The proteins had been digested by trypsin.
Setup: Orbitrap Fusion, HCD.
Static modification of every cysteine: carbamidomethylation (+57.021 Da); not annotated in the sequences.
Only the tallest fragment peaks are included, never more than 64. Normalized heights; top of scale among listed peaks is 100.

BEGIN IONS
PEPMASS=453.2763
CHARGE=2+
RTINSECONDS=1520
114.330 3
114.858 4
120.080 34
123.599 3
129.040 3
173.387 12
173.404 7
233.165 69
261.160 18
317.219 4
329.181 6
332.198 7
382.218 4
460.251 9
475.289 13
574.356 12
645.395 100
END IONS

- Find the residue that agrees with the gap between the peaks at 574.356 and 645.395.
  For a gap of 71.039, the match is alanine (A), with residue mass 71.037.

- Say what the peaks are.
  317.219 [y(3) +AVK], 475.289 [y(5) +GT], 574.356 [y(6) +V], 645.395 [y(7) +A], 261.160 [b(2) +FI], 332.198 [b(3) +A], 233.165 [a(2)], 329.181 [internal-AVGT], 120.080 [immonium F]

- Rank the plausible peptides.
  FIAVGTAVK
Probability correct: 99%

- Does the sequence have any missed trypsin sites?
  Zero.

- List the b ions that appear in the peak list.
  b2 and b3.

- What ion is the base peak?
  m/z 645.395 is identified as y(7), representing the last 7 residues (AVGTAVK), charge 1+.

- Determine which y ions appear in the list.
  y3, y5, y6 and y7.